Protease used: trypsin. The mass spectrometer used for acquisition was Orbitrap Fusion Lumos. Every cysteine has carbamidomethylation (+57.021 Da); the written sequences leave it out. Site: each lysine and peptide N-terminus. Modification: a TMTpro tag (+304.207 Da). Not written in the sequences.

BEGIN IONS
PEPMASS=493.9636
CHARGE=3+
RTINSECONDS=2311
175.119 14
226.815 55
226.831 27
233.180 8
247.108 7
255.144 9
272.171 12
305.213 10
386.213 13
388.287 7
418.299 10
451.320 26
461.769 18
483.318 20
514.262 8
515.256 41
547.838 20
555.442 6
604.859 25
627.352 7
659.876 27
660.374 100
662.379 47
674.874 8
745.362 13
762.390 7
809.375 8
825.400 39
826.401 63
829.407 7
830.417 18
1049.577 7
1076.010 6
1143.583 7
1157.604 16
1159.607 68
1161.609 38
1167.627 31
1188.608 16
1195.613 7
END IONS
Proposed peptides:
#1 LKN(deam)ENPR (0.99)
PTMs: deamidation on N3
Chemical formula: C52[13C]14H112N14[15N]4O19
Intensity explained: 20%
Backbone bonds with an ion: 5 of 6
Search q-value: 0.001
Marked peaks: 515.256 y4+; 604.859 b5++; 483.318 b3++; 547.838 b4++; 175.119 y1+; 386.213 y3+; 272.171 y2+; 305.213 tag ion; 418.299 b1+; 255.144 y2-NH3+